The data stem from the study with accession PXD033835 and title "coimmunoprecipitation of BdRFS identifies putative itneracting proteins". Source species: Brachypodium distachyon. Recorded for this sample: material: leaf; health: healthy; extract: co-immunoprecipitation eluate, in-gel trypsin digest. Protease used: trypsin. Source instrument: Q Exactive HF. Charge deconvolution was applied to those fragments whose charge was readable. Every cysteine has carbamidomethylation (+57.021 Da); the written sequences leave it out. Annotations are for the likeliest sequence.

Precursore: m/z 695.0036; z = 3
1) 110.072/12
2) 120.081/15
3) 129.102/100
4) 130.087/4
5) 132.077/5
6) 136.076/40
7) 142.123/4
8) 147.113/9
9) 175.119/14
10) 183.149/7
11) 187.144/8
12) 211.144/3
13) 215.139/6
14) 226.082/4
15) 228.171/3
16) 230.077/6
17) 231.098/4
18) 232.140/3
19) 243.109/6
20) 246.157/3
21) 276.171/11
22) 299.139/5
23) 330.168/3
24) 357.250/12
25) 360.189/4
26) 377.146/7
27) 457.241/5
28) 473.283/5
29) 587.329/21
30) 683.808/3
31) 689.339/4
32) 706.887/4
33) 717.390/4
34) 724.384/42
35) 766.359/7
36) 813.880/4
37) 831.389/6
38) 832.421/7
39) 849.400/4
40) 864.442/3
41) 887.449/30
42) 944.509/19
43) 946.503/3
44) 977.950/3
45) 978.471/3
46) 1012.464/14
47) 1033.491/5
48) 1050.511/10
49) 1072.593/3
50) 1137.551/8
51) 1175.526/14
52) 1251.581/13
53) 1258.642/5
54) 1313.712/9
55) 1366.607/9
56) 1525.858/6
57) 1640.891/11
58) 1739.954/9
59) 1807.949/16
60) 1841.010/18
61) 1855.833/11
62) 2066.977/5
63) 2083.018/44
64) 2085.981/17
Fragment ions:
110.072 → imm(H)
120.081 → imm(F)
136.076 → imm(Y)
175.119 → y1
211.144 → b2-NH3
228.171 → b2
246.157 → y2
377.146 → internal NDF
457.241 → b4
473.283 → y4
587.329 → y5
683.808 → y11^2
689.339 → precursor-NH3^3
717.390 → b6
724.384 → y6
813.880 → y13^2
832.421 → b7
887.449 → y7
977.950 → y16^2
1033.491 → b9
1050.511 → y8
1137.551 → y9
1251.581 → y10
1366.607 → y11
1855.833 → y15
Candidate: KVNDFLDNSYYHNNLAR
Certainty: 0.99
Elemental formula: C92H135N27O29
Matched intensity: 40%
Protein: Peroxidase (LOC100844881, I1HMS9)
Species: Brachypodium distachyon